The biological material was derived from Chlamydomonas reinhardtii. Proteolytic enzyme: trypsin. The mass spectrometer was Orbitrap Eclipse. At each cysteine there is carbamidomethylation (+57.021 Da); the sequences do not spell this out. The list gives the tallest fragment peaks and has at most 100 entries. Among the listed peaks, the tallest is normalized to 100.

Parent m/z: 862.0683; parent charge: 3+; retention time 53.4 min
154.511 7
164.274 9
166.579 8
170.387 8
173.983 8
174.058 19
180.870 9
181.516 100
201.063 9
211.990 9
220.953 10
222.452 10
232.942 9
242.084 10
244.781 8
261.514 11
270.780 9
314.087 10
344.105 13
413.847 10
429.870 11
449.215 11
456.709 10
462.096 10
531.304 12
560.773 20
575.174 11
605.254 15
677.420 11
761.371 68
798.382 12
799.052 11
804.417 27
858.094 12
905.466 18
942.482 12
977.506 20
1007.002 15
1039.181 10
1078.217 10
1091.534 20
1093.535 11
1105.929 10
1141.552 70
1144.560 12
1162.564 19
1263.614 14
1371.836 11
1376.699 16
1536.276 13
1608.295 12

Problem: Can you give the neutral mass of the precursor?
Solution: Neutral mass: 2583.183 Da; formula: (m/z − 1.00728) × 3.

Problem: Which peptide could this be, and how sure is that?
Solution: (+42.01)-MEPGDEGKGHQLTADATCIAWVR
Conf.: 99%

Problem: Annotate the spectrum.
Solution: 174.058 = b1+; 531.304 = y4+; 761.371 = y21+++; 804.417 = y6+; 905.466 = y7+; 942.482 = y17++; 1007.002 = y18++; 1091.534 = y9+; 1141.552 = y21++; 1144.560 = y10-H2O+; 1162.564 = y10+; 1263.614 = y11+; 1376.699 = y12+